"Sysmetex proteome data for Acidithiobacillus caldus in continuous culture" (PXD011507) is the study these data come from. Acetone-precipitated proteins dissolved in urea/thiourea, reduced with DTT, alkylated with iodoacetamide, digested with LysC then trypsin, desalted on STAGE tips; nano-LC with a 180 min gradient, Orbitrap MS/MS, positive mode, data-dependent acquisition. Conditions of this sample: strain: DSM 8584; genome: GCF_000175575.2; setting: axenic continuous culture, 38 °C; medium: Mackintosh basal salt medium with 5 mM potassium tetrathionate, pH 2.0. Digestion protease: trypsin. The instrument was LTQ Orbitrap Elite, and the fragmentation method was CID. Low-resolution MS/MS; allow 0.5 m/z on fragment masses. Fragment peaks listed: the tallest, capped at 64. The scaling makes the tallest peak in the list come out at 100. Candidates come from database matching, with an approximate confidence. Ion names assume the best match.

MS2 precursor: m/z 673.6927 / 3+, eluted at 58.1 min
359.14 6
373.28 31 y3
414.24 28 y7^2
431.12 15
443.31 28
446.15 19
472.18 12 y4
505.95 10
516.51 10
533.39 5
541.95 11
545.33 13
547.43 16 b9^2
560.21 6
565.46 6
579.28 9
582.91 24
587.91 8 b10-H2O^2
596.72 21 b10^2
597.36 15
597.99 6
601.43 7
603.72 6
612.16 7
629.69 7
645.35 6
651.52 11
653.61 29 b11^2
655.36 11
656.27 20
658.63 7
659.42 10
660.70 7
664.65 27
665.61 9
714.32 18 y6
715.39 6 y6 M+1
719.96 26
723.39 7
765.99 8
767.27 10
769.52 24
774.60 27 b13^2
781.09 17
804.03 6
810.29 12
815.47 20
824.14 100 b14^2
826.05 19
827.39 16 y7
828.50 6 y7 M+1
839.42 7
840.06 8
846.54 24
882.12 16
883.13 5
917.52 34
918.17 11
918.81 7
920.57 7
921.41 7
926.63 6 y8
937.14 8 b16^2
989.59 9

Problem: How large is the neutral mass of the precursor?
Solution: Result 2018.056 Da; calc: (m/z − 1.00728) × 3.

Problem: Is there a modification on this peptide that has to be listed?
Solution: None to report.

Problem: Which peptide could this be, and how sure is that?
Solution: YRDDLGPYLVLNQVPEK
P(correct): 99%

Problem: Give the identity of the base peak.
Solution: m/z: 824.14 | Ion: b14^2 | Description: the first 14 residues (YRDDLGPYLVLNQV), charge 2+

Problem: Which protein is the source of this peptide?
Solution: Outer membrane protein assembly factor BamC (BAE27_00715, A0A1E7YVW8), residues 251 to 267.

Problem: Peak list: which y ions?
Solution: y3, y4, y6, y7 and y8.

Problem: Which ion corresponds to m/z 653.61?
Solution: m/z 653.61 = b11^2; the first 11 residues (YRDDLGPYLVL), charge 2+.